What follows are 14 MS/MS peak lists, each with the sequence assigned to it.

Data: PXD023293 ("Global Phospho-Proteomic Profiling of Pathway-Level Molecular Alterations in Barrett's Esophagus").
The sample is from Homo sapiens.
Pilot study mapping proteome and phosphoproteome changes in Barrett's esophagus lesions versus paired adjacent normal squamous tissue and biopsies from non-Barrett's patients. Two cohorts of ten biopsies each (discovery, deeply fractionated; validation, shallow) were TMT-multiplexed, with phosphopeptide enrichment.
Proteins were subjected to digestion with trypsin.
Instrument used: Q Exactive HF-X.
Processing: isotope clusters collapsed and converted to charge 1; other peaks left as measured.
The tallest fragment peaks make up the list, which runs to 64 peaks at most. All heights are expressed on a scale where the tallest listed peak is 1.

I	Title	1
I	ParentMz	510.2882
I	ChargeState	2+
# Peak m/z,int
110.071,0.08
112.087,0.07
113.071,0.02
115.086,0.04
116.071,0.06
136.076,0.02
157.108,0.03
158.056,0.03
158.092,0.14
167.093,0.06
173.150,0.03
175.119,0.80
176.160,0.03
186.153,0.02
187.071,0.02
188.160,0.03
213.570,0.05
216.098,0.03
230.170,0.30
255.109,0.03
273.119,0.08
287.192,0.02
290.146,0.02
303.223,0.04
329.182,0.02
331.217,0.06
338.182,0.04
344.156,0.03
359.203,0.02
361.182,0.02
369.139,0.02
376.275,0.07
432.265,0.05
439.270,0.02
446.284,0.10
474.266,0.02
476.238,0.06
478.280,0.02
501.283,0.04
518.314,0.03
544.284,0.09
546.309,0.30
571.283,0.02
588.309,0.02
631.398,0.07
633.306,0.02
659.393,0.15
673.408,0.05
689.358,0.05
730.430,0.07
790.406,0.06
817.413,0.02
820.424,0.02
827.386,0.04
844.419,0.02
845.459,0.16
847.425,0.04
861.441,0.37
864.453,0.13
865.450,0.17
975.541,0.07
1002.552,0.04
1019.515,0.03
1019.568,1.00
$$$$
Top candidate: (tmt)-TTNLADR, 0.98
Explained peaks:
| m/z | ion |
|---|---|
| 1019.568 | precursor |
| 175.119 | y(1) |
| 230.170 | intact tag |
| 546.309 | b(3) |
| 845.459 | b(6) |
| 659.393 | b(4) |
| 158.092 | y(1)-NH3 |
| 273.119 | y(2)-NH3 |
| 631.398 | a(4) |
| 730.430 | b(5) |
| 112.087 | imm(R-NH3) |
| 331.217 | b(1) |
| 689.358 | y(6) |
| 432.265 | b(2) |
| 303.223 | a(1) |
| 501.283 | precursor-H2O^2 |
| 518.314 | a(3) |
| 344.156 | y(3)-NH3 |
| 157.108 | y(1)-H2O |
| 290.146 | y(2) |
| 588.309 | y(5) |
| 571.283 | y(5)-NH3 |
| 329.182 | int TNL |
| 361.182 | y(3) |
| 474.266 | y(4) |

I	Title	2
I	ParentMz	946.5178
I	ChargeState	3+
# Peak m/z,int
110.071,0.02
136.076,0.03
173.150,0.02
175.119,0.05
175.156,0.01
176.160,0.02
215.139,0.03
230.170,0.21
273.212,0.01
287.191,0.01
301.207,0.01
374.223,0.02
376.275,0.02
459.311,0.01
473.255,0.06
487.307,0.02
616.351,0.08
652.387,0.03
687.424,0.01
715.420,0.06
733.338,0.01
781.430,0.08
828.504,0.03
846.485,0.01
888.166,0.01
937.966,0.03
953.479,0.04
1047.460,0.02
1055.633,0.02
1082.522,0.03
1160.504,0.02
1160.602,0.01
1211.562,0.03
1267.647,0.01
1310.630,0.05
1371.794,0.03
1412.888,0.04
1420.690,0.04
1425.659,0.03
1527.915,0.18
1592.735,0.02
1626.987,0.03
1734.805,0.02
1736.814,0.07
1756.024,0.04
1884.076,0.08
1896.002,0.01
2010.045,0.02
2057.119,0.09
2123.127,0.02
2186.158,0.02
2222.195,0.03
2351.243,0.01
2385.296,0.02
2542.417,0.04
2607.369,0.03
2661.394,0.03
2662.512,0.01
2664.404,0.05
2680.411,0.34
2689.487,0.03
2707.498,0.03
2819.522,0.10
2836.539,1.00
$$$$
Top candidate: (tmt)-GSLEVLNLK(tmt)DVEEGDEK(tmt)FE, 0.99
Explained peaks:
| m/z | ion |
|---|---|
| 230.170 | intact tag |
| 1527.915 | b(10) |
| 2057.119 | b(15) |
| 616.351 | b(4) |
| 781.430 | y(4) |
| 715.420 | b(5) |
| 1310.630 | y(9) |
| 1756.024 | b(12) |
| 1412.888 | b(9) |
| 953.479 | y(6) |
| 1211.562 | y(8) |
| 1082.522 | y(7) |
| 828.504 | b(6) |
| 652.387 | y(3) |
| 1425.659 | y(10) |
| 1626.987 | b(11) |
| 2222.195 | y(15) |
| 2186.158 | b(16) |
| 487.307 | b(3) |
| 2010.045 | y(13) |
| 374.223 | b(2) |
| 2123.127 | y(14) |
| 1055.633 | b(8) |
| 287.191 | b(1) |
| 459.311 | a(3) |
| 2351.243 | y(16) |
| 1896.002 | y(12) |
| 687.424 | a(5) |

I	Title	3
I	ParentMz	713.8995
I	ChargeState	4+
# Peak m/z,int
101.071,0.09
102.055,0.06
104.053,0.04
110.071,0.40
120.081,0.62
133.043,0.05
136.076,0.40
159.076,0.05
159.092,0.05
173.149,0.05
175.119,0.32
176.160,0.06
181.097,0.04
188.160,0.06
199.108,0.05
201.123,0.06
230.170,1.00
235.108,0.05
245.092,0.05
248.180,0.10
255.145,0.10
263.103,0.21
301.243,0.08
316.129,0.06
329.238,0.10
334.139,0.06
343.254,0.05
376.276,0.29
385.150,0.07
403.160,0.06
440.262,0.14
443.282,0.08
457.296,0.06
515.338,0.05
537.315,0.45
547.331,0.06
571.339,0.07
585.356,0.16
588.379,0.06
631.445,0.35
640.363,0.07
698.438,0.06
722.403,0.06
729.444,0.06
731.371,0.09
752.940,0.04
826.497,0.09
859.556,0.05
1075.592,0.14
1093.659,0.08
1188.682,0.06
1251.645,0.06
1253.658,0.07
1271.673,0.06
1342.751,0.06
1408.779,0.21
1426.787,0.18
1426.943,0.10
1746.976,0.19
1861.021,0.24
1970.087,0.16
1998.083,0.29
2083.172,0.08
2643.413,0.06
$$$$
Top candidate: (tmt)-AAAQC(cam)YIDLIIK(tmt)ESDNNVK(tmt), 0.90
Explained peaks:
| m/z | ion |
|---|---|
| 230.170 | intact tag |
| 136.076 | imm(Y) |
| 376.276 | y(1) |
| 1426.787 | precursor^2 |
| 731.371 | b(5) |
| 101.071 | imm(Q) |
| 443.282 | b(3) |
| 571.339 | b(4) |
| 102.055 | imm(E) |
| 133.043 | imm(C(cam)) |
| 752.940 | y(9)^2 |

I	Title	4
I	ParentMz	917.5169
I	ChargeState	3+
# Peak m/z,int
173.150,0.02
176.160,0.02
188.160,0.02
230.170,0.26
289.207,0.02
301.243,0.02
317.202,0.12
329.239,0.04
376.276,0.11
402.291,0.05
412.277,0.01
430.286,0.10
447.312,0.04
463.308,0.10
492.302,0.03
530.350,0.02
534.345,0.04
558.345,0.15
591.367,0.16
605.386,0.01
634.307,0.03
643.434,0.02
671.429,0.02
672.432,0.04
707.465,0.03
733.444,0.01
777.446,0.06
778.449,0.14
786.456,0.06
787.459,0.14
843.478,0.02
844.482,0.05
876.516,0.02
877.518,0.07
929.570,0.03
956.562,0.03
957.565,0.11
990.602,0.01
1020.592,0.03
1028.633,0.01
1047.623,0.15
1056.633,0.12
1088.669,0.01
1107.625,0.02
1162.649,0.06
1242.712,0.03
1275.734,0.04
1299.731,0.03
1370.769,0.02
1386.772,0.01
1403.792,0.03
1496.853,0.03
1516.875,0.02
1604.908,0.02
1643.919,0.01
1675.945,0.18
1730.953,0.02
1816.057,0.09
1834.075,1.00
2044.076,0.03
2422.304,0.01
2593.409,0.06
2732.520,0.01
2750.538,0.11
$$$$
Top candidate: (tmt)-VYLQNEYK(tmt)FSPTDFLAK(tmt), 0.90
Explained peaks:
| m/z | ion |
|---|---|
| 230.170 | intact tag |
| 376.276 | y(1) |
| 2750.538 | precursor |
| 430.286 | y(2)-NH3 |
| 329.239 | b(1) |
| 447.312 | y(2) |
| 2044.076 | b(13) |
| 1496.853 | b(8) |
| 707.465 | y(4) |
| 1020.592 | y(7) |
| 492.302 | b(2) |
| 1730.953 | b(10) |
| 301.243 | a(1) |
| 1107.625 | y(8) |
| 733.444 | b(4) |
| 2422.304 | y(16) |
| 605.386 | b(3) |
| 1643.919 | b(9) |

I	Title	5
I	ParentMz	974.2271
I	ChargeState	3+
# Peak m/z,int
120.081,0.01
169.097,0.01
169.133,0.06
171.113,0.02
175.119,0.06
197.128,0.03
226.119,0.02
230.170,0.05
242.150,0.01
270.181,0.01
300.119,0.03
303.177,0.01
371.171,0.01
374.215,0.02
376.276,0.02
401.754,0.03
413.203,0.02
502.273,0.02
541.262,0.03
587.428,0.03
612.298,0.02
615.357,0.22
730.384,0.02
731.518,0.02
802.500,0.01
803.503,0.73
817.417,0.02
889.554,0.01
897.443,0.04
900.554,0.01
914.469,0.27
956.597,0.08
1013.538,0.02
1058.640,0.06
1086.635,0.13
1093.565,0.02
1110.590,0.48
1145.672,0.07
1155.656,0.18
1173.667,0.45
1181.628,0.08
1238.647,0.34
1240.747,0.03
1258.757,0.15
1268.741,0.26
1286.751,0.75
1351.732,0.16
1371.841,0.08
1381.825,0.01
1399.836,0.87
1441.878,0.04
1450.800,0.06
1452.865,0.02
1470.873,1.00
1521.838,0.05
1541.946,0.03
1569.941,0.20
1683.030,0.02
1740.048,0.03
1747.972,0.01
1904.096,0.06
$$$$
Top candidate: (tmt)-K(tmt)TDPWSLLAVLGAPVPSDLQAQR, 0.99
Explained peaks:
| m/z | ion |
|---|---|
| 1470.873 | b(9) |
| 1399.836 | b(8) |
| 1286.751 | b(7) |
| 803.503 | b(3) |
| 1110.590 | y(10) |
| 1173.667 | b(6) |
| 1238.647 | y(12) |
| 914.469 | y(8) |
| 1268.741 | b(7)-H2O |
| 615.357 | y(5) |
| 1569.941 | b(10) |
| 1155.656 | b(6)-H2O |
| 1351.732 | y(13) |
| 1258.757 | a(7) |
| 1086.635 | b(5) |
| 1371.841 | a(8) |
| 1181.628 | y(11) |
| 1145.672 | a(6) |
| 1058.640 | a(5) |
| 169.133 | int PV-CO |
| 175.119 | y(1) |
| 1450.800 | y(14) |
| 1521.838 | y(15) |
| 230.170 | intact tag |
| 897.443 | y(8)-NH3 |
| 300.119 | int PSD |
| 1740.048 | b(12) |
| 541.262 | int PSDLQ |
| 1541.946 | a(10) |
| 587.428 | b(1) |
| 197.128 | int PV |
| 1683.030 | b(11) |
| 817.417 | y(7) |
| 612.298 | int PSDLQA |
| 1093.565 | y(10)-NH3 |
| 1013.538 | y(9) |
| 730.384 | y(6) |
| 374.215 | y(3) |
| 502.273 | y(4) |
| 1452.865 | b(9)-H2O |
| 413.203 | int PSDL |
| 226.119 | int GAP |
| 171.113 | int AV |
| 169.097 | int AP |
| 242.150 | int LQ |
| 900.554 | b(4) |
| 1381.825 | b(8)-H2O |
| 270.181 | int VLG |
| 303.177 | y(2) |
| 371.171 | int PWS |

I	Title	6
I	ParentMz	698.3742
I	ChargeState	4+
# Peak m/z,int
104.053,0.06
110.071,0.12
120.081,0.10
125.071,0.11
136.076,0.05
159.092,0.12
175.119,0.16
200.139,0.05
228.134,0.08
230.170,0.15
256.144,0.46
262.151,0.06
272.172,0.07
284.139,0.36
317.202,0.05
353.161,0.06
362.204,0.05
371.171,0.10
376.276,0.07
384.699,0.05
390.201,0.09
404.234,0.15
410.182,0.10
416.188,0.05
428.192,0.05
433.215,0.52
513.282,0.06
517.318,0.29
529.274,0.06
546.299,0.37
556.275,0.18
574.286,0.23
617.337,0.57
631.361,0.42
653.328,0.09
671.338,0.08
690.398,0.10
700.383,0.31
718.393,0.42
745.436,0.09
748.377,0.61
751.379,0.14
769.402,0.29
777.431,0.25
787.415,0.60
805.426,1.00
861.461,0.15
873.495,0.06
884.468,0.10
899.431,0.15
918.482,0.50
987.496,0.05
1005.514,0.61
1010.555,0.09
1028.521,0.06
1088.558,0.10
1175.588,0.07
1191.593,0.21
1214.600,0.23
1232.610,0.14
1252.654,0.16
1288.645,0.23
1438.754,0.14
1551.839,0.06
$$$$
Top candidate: (tmt)-C(cam)PSPPMINLISVGGQHQGVFGLPR, 0.99
Explained peaks:
| m/z | ion |
|---|---|
| 574.286 | b(3) |
| 556.275 | b(3)-H2O |
| 175.119 | y(1) |
| 1252.654 | y(12) |
| 899.431 | b(6) |
| 230.170 | intact tag |
| 1438.754 | y(14) |
| 110.071 | imm(H) |
| 120.081 | imm(F) |
| 1010.555 | y(9) |
| 745.436 | y(7) |
| 653.328 | b(4)-H2O |
| 390.201 | b(1) |
| 671.338 | b(4) |
| 272.172 | y(2) |
| 104.053 | imm(M) |
| 873.495 | y(8) |
| 1551.839 | y(15) |
| 362.204 | a(1) |

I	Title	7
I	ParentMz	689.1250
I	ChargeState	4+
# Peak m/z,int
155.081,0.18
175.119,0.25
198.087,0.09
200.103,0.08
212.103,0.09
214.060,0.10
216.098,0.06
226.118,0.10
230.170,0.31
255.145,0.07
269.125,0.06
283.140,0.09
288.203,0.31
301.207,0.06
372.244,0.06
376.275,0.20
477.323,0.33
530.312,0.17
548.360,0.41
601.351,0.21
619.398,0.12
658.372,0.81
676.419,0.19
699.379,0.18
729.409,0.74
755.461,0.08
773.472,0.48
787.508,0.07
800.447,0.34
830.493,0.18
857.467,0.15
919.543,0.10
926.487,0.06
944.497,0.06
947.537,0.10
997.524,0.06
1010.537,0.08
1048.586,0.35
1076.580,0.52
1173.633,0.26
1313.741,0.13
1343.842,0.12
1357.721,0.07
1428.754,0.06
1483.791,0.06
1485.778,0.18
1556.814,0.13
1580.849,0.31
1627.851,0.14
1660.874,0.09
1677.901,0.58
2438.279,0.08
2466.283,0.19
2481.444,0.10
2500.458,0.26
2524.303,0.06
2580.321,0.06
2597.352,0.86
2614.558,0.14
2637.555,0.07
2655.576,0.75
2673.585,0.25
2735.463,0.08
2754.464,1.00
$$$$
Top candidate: (tmt)-AK(tmt)EC(cam)EPPSAGAAVTARPGQEIR, 0.99
Explained peaks:
| m/z | ion |
|---|---|
| 1677.901 | y(17) |
| 1076.580 | b(5) |
| 1048.586 | a(5) |
| 230.170 | intact tag |
| 288.203 | y(2) |
| 1580.849 | y(16) |
| 1173.633 | b(6) |
| 175.119 | y(1) |
| 2466.283 | b(20) |
| 699.379 | y(6) |
| 1485.778 | b(10) |
| 1627.851 | b(12) |
| 1556.814 | b(11) |
| 947.537 | b(4) |
| 919.543 | a(4) |
| 198.087 | int SAG-H2O |
| 1660.874 | y(17)-NH3 |
| 283.140 | int PGQ |
| 2438.279 | a(20) |
| 1010.537 | y(9)-NH3 |
| 200.103 | int AGA |
| 787.508 | b(3) |
| 1357.721 | b(8) |
| 216.098 | int SAG |
| 1483.791 | y(15) |
| 301.207 | b(1) |
| 1428.754 | b(9) |

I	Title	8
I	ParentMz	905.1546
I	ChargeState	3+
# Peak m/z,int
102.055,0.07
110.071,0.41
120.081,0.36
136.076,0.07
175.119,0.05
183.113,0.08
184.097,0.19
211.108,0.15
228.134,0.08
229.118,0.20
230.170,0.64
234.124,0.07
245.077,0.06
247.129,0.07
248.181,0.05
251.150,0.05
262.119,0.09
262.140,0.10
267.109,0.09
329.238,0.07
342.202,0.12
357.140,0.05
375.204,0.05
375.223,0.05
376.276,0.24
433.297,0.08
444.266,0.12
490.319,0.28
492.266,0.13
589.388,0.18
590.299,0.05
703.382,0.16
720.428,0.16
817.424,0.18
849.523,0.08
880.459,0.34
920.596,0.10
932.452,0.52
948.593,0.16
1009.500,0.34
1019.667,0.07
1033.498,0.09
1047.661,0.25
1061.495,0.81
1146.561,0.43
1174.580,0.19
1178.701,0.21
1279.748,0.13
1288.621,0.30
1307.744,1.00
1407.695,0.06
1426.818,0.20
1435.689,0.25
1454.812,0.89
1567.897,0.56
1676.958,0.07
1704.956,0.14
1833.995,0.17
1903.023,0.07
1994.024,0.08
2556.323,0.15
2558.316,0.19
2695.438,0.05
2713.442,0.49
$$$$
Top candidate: (tmt)-FDK(tmt)VVMEFLHEC(cam)MVNK(tmt), 0.99
Explained peaks:
| m/z | ion |
|---|---|
| 1307.744 | b(7) |
| 1454.812 | b(8) |
| 230.170 | intact tag |
| 1567.897 | b(9) |
| 2713.442 | precursor |
| 1146.561 | y(7) |
| 110.071 | imm(H) |
| 120.081 | imm(F) |
| 1009.500 | y(6) |
| 880.459 | y(5) |
| 490.319 | y(2) |
| 1047.661 | b(5) |
| 376.276 | y(1) |
| 1178.701 | b(6) |
| 1426.818 | a(8) |
| 589.388 | y(3) |
| 1833.995 | b(11) |
| 720.428 | y(4) |
| 948.593 | b(4) |
| 1704.956 | b(10) |
| 492.266 | b(2) |
| 1279.748 | a(7) |
| 920.596 | a(4) |
| 267.109 | int HE |
| 1994.024 | b(12) |
| 849.523 | b(3) |
| 1676.958 | a(10) |
| 102.055 | imm(E) |
| 1019.667 | a(5) |
| 251.150 | int LH |

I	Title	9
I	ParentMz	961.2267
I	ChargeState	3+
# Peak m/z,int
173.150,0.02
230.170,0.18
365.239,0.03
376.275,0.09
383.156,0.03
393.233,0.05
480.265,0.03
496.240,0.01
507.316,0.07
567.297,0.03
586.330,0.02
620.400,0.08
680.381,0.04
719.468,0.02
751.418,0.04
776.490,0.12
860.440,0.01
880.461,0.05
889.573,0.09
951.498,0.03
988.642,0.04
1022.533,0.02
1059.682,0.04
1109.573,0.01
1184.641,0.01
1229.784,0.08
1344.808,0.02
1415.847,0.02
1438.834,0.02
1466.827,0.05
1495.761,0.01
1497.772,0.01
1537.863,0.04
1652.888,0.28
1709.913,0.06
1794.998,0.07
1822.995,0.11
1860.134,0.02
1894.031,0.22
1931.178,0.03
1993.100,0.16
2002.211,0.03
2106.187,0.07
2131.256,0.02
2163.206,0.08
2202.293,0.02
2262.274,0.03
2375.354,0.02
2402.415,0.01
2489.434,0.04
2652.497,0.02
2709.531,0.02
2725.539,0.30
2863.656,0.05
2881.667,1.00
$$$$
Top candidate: (tmt)-YSSLAEAASK(tmt)ADGLAVIGVLMK(tmt), 0.99
Explained peaks:
| m/z | ion |
|---|---|
| 2881.667 | precursor |
| 1652.888 | b(12) |
| 1894.031 | b(15) |
| 230.170 | intact tag |
| 1993.100 | b(16) |
| 776.490 | y(5) |
| 1822.995 | b(14) |
| 376.275 | y(1) |
| 889.573 | y(6) |
| 2163.206 | b(18) |
| 620.400 | y(3) |
| 1229.784 | y(10) |
| 2106.187 | b(17) |
| 507.316 | y(2) |
| 1794.998 | a(14) |
| 1709.913 | b(13) |
| 1466.827 | b(10) |
| 880.461 | b(6) |
| 393.233 | b(1) |
| 1059.682 | y(8) |
| 751.418 | b(5) |
| 2489.434 | y(21) |
| 680.381 | b(4) |
| 1537.863 | b(11) |
| 988.642 | y(7) |
| 567.297 | b(3) |
| 480.265 | b(2) |
| 365.239 | a(1) |
| 2262.274 | b(19) |
| 2002.211 | y(16) |
| 951.498 | b(7) |
| 1931.178 | y(15) |
| 719.468 | y(4) |
| 2202.293 | y(18) |
| 1860.134 | y(14) |
| 2131.256 | y(17) |
| 1022.533 | b(8) |
| 2375.354 | b(20) |
| 1415.847 | y(12) |
| 1344.808 | y(11) |
| 1438.834 | a(10) |
| 1109.573 | b(9) |
| 2402.415 | y(20) |

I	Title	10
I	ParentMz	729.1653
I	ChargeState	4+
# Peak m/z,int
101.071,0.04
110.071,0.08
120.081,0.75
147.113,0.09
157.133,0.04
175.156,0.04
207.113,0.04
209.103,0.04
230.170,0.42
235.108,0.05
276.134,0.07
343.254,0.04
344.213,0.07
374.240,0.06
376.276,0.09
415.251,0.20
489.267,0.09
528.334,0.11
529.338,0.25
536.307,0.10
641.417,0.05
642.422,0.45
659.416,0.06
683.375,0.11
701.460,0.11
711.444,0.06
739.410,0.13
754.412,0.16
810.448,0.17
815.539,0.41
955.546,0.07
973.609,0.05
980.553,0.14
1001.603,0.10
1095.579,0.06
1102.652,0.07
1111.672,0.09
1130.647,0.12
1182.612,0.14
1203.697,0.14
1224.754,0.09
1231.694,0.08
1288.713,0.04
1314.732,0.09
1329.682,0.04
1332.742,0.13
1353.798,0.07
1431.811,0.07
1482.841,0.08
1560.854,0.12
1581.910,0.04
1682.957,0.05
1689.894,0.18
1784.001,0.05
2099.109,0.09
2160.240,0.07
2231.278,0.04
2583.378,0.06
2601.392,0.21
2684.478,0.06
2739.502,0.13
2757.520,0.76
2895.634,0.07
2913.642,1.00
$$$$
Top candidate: (tmt)-LK(tmt)DGEETTVEEIK(tmt)AFC(cam)K(tmt), 0.99
Explained peaks:
| m/z | ion |
|---|---|
| 2913.642 | precursor |
| 120.081 | imm(F) |
| 230.170 | intact tag |
| 815.539 | b(3) |
| 1689.894 | b(11) |
| 754.412 | y(4) |
| 1203.697 | a(7) |
| 1332.742 | b(8) |
| 1560.854 | b(10) |
| 1130.647 | b(6) |
| 683.375 | y(3) |
| 536.307 | y(2) |
| 1001.603 | b(5) |
| 1314.732 | b(8)-H2O |
| 2099.109 | y(14) |
| 376.276 | y(1) |
| 1111.672 | y(5) |
| 1224.754 | y(6) |
| 1231.694 | b(7) |
| 1482.841 | y(8) |
| 2160.240 | b(13) |
| 1431.811 | b(9) |
| 1102.652 | a(6) |
| 1353.798 | y(7) |
| 973.609 | a(5) |
| 1682.957 | y(10) |
| 1784.001 | y(11) |
| 2231.278 | b(14) |
| 1581.910 | y(9) |
| 343.254 | b(1) |

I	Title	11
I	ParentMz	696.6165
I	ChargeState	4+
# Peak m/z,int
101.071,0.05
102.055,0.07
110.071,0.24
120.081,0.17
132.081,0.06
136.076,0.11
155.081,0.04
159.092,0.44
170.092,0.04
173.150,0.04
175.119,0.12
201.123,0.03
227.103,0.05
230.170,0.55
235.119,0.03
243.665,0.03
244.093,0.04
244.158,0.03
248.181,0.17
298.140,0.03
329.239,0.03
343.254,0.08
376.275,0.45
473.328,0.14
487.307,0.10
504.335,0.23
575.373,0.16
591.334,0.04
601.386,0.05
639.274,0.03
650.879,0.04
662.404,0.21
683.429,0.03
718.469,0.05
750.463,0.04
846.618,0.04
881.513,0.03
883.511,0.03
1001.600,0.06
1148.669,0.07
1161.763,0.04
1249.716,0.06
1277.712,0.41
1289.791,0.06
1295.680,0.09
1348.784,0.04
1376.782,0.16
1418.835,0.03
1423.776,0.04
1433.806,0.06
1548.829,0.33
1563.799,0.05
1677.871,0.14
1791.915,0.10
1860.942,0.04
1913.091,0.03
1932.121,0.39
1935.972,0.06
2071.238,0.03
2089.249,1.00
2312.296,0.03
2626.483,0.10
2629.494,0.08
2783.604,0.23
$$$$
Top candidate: (tmt)-MK(tmt)PWFEVGDENSGWSAQK(tmt), 0.99
Explained peaks:
| m/z | ion |
|---|---|
| 230.170 | intact tag |
| 376.275 | y(1) |
| 159.092 | imm(W) |
| 1277.712 | b(6) |
| 1548.829 | b(9) |
| 504.335 | y(2) |
| 662.404 | y(4) |
| 120.081 | imm(F) |
| 575.373 | y(3) |
| 1376.782 | b(7) |
| 1677.871 | b(10) |
| 487.307 | y(2)-NH3 |
| 1791.915 | b(11) |
| 1148.669 | b(5) |
| 102.055 | imm(E) |
| 1249.716 | a(6) |
| 1433.806 | b(8) |
| 1001.600 | b(4) |
| 1935.972 | b(13) |
| 718.469 | b(2) |
| 101.071 | imm(Q) |
| 1348.784 | a(7) |
| 1860.942 | b(12)-H2O |
| 244.093 | int EN |
| 244.158 | y(2)-NH3^2 |

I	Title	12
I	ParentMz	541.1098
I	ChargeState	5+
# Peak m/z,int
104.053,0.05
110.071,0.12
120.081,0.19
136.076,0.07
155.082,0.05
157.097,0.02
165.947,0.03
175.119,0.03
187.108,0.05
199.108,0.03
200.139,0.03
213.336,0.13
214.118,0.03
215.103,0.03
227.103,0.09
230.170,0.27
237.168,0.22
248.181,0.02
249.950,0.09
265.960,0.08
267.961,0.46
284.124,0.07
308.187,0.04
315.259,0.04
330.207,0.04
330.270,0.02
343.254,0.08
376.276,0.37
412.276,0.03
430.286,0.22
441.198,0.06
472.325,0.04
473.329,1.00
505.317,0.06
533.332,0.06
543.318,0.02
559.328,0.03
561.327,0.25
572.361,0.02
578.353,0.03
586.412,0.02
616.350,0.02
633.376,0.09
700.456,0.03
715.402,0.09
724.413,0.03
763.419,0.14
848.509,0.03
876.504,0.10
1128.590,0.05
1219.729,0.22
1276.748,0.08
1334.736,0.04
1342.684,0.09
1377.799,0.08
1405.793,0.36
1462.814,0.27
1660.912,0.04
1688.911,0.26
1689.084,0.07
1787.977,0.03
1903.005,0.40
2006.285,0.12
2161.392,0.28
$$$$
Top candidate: (tmt)-ISMPGFK(tmt)GEGPEVDVNLPK(tmt), 0.99
Explained peaks:
| m/z | ion |
|---|---|
| 473.329 | y(2) |
| 1903.005 | b(14) |
| 376.276 | y(1) |
| 1405.793 | b(9) |
| 1462.814 | b(10) |
| 230.170 | intact tag |
| 1688.911 | b(12) |
| 561.327 | b(3) |
| 1219.729 | b(7) |
| 237.168 | y(2)^2 |
| 430.286 | b(2) |
| 120.081 | imm(F) |
| 227.103 | int PE |
| 715.402 | b(5) |
| 1276.748 | b(8) |
| 343.254 | b(1) |
| 1377.799 | a(9) |
| 284.124 | int EGP |
| 441.198 | int PEVD |
| 533.332 | a(3) |
| 104.053 | imm(M) |
| 155.082 | int PG |
| 187.108 | int VD-CO |
| 1660.912 | a(12) |
| 315.259 | a(1) |
| 215.103 | int VD |
| 1787.977 | b(13) |
| 199.108 | int PE-CO |
| 412.276 | b(2)-H2O |
| 700.456 | y(4) |
| 214.118 | int VN |
| 543.318 | b(3)-H2O |
| 586.412 | y(3) |

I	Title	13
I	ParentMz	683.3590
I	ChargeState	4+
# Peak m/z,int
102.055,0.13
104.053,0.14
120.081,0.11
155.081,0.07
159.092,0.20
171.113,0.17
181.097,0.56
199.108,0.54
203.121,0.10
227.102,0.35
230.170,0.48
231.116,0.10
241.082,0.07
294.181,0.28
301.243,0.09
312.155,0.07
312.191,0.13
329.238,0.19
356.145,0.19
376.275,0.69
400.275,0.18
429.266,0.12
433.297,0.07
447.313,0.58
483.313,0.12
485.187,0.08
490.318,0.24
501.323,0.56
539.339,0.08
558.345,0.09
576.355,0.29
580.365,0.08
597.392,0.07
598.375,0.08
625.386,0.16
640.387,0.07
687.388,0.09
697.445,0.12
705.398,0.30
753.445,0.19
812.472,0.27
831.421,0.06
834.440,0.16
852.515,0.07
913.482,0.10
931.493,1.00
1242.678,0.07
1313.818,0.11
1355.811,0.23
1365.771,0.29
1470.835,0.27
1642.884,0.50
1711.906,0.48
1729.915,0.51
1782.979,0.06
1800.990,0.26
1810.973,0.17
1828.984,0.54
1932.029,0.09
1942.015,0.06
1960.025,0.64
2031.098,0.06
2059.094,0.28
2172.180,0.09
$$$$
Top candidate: (tmt)-AQPVQVAEGSEPDGFWEALGGK(tmt), 0.90
Explained peaks:
| m/z | ion |
|---|---|
| 376.275 | y(1) |
| 230.170 | intact tag |
| 490.318 | y(3) |
| 159.092 | imm(W) |
| 753.445 | b(5) |
| 625.386 | b(4) |
| 102.055 | imm(E) |
| 429.266 | b(2) |
| 120.081 | imm(F) |
| 852.515 | b(6) |
| 433.297 | y(2) |
| 597.392 | a(4) |

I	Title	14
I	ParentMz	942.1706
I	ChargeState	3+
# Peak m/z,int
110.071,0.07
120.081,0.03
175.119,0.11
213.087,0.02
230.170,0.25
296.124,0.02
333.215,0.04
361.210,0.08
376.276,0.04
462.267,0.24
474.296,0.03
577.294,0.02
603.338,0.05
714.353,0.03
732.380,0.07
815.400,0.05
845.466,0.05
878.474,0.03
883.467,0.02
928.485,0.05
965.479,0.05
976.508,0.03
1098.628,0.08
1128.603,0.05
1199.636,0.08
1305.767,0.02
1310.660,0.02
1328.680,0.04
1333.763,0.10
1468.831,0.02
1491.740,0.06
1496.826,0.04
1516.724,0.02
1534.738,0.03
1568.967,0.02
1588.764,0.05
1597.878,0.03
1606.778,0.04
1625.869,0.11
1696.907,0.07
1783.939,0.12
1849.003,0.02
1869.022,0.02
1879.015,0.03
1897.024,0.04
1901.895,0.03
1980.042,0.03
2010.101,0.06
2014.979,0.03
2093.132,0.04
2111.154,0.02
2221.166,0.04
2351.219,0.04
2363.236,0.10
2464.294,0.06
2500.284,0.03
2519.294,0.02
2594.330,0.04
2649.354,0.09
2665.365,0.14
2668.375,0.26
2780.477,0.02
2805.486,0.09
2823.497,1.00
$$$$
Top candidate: (tmt)-MLEEIMK(tmt)YEASILTHDSSIR, 0.99
Explained peaks:
| m/z | ion |
|---|---|
| 230.170 | intact tag |
| 462.267 | y(4) |
| 1783.939 | b(11) |
| 1625.869 | b(9) |
| 175.119 | y(1) |
| 2363.236 | b(16) |
| 1333.763 | b(7) |
| 361.210 | b(1) |
| 1199.636 | y(11) |
| 732.380 | b(4) |
| 1696.907 | b(10) |
| 110.071 | imm(H) |
| 2464.294 | y(19) |
| 2010.101 | b(13) |
| 1491.740 | y(13) |
| 928.485 | y(8) |
| 603.338 | b(3) |
| 815.400 | y(7) |
| 845.466 | b(5) |
| 1128.603 | y(10) |
| 2093.132 | y(16) |
| 1897.024 | b(12) |
| 1328.680 | y(12) |
| 2351.219 | y(18) |
| 1496.826 | b(8) |
| 333.215 | a(1) |
| 714.353 | y(6) |
| 1980.042 | y(15) |
| 474.296 | b(2) |
| 1597.878 | a(9) |
| 1879.015 | b(12)-H2O |
| 976.508 | b(6) |
| 2111.154 | b(14) |
| 2519.294 | b(18)-H2O |
| 1869.022 | a(12) |
| 1468.831 | a(8) |
| 577.294 | y(5) |
| 1305.767 | a(7) |
| 1849.003 | y(14) |
| 1310.660 | y(12)-H2O |
| 883.467 | b(11)-H2O^2 |